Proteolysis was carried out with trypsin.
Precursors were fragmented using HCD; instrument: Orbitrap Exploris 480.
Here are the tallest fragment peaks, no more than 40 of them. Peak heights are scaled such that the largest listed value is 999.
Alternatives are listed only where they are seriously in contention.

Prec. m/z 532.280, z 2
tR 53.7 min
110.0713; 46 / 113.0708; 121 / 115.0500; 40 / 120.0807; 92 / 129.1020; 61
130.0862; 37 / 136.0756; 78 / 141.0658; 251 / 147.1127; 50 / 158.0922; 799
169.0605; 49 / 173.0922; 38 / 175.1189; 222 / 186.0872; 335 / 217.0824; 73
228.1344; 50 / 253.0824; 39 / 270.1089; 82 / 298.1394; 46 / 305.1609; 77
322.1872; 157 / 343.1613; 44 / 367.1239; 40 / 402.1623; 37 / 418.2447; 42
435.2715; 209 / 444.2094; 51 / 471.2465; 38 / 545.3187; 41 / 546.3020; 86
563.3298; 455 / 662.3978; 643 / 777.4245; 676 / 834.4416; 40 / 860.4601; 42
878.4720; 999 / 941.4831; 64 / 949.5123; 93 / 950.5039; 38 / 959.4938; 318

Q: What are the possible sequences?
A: NATDVQIFR
Certainty: high

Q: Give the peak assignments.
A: y7 at 878.4720 | a2 at 158.0922 | y6 at 777.4245 | y5 at 662.3978 | y4 at 563.3298 | b2 at 186.0872 | y1 at 175.1189 | y3 at 435.2715 | y2 at 322.1872 | y8 at 949.5123 | imm F at 120.0807 | y4-NH3 at 546.3020 | b3-NH3 at 270.1089 | y2-NH3 at 305.1609 | int(TD) at 217.0824 | int(TDVQ) at 444.2094 | int(VQ) at 228.1344 | b2-NH3 at 169.0605 | int(DVQ) at 343.1613 | y7-H2O at 860.4601 | y3-NH3 at 418.2447 | y4-H2O at 545.3187 | int(AT) at 173.0922 | b4 at 402.1623

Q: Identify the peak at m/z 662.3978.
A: The ion at m/z 662.3978 is y5, corresponding to the last 5 residues (VQIFR), charge 1+.

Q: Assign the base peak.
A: Peak at m/z 878.4720, assigned y7: the last 7 residues (TDVQIFR), charge 1+.